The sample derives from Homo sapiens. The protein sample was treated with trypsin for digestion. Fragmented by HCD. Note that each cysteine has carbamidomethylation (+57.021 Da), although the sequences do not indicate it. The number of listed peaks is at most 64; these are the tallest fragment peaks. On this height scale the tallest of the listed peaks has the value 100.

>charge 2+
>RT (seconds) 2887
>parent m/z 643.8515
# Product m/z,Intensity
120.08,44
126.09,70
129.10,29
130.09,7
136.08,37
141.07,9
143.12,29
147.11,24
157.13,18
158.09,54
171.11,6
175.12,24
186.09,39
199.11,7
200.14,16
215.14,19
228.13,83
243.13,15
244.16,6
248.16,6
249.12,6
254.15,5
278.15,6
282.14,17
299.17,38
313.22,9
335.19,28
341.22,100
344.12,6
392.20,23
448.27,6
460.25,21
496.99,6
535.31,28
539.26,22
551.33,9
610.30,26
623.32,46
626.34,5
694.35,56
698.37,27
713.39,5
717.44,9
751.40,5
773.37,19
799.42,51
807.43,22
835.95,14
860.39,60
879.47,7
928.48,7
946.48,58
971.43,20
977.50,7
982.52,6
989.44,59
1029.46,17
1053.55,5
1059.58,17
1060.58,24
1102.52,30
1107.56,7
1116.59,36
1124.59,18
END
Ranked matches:
  [+42.0106]-KGLFTYSLSTK [confident]
PTMs: acetylation on the N-terminus; Chemical formula: C60H95N13O18; Error: -2.6 ppm; Explained intensity: 43%; Protein match: Fizzy-related protein homolog (FZR1, Q9UM11); Precursor neutral mass: 1285.688 Da
Peak labels:
  147.11 y1
  248.16 y2
  335.19 y3
  448.27 y4
  535.31 y5
  698.37 y6
  799.42 y7
  946.48 y8
  1059.58 y9
  1116.59 y10
  171.11 b1
  228.13 b2
  341.22 b3
  129.10 y1-H2O
  130.09 y1-NH3
  928.48 y8-H2O
  143.12 a1
  200.14 a2
  313.22 a3
  249.12 int. FT
  120.08 F immonium
  136.08 Y immonium